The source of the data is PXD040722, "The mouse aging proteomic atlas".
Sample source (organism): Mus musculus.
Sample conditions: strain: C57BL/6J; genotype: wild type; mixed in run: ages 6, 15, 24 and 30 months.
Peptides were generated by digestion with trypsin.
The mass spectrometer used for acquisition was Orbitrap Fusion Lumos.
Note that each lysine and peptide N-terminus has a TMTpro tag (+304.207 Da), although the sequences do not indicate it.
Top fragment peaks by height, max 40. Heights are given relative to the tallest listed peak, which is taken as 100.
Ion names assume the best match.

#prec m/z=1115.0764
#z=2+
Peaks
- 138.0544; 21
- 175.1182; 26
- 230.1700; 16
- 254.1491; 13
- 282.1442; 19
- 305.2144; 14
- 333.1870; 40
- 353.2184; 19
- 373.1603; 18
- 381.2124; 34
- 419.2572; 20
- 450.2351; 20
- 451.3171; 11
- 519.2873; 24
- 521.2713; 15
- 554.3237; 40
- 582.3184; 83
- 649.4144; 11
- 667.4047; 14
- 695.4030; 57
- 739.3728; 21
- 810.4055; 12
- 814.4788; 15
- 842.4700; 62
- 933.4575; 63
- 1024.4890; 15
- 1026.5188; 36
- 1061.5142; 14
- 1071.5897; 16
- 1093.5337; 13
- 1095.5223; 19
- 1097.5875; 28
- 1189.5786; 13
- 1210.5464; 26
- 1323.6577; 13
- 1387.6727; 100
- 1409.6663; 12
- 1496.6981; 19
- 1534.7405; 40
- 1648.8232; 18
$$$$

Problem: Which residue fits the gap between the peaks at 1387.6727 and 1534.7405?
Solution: The separation is 147.0678, consistent with phenylalanine (F) at residue mass 147.0684.

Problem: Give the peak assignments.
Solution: 175.1182 -> y1, 305.2144 -> intact tag, 333.1870 -> y3, 419.2572 -> b2, 521.2713 -> internal-YIFP, 554.3237 -> a3, 582.3184 -> b3, 667.4047 -> a4, 695.4030 -> b4, 814.4788 -> a5, 842.4700 -> b5, 933.4575 -> y9, 1061.5142 -> y10, 1189.5786 -> y11, 1387.6727 -> y13, 1534.7405 -> y14

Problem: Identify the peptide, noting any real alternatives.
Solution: GGYIFPTQQPATTTEASR
Confidence: high, 99%

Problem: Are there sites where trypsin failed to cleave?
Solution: No missed sites.

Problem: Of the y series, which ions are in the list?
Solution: y1, y3, y9, y10, y11, y13 and y14.